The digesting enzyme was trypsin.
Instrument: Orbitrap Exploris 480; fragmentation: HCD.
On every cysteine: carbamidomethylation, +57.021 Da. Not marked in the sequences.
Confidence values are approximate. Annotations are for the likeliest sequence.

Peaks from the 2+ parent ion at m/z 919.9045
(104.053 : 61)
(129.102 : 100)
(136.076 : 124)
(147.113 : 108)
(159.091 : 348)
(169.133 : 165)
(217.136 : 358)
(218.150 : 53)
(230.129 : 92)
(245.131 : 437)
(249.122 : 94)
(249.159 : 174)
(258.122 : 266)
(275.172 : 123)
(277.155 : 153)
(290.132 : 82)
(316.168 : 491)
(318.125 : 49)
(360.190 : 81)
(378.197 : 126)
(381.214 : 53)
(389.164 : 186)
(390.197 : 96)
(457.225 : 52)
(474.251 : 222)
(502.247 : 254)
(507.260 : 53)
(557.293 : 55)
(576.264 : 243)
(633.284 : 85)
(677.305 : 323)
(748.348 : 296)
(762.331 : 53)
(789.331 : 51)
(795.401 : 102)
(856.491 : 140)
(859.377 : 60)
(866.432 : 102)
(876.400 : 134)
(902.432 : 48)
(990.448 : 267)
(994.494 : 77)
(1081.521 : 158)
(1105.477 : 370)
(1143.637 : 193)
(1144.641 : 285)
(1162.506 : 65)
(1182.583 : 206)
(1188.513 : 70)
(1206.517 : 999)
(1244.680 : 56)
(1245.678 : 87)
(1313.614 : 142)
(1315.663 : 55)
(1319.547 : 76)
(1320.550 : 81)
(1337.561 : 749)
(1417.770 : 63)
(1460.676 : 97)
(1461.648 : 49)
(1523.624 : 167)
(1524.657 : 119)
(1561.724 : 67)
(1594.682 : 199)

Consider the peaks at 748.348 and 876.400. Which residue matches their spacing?
Delta = 128.052; match: glutamine (Q) (residue mass 128.059).

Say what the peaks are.
104.053 immonium M
129.102 y1-H2O
147.113 y1
159.091 immonium W
217.136 a2
218.150 y2
230.129 AW-CO internal
245.131 b2
258.122 AW internal
275.172 y3
290.132 WM-CO internal
316.168 b3
318.125 WM internal
389.164 MAW internal
390.197 y4
474.251 a4
502.247 b4
576.264 y6
633.284 b5
677.305 y7
748.348 y8
762.331 y14 2+
789.331 y15-NH3 2+
859.377 y9-NH3
876.400 y9
990.448 y10
1105.477 y11
1162.506 b10
1188.513 y12-H2O
1206.517 y12
1319.547 y13-H2O
1320.550 b12
1337.561 y13
1523.624 y14
1594.682 y15

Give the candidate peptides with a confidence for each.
{"LMAWMTDNQATGEDGAK": "99%"}

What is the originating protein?
Substrate-binding component of ABC transporter (qatX3, Q1M3U9, Rhizobium johnstonii), residues 291 to 307 (not unique: other genes encoding it, 14).

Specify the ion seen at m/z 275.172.
Identity of m/z 275.172: y3 - the last 3 residues (GAK), charge 1+.

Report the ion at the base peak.
The signal at m/z 1206.517 is annotated y12: the last 12 residues (TDNQATGEDGAK), charge 1+.

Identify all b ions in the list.
b2, b3, b4, b5, b10 and b12.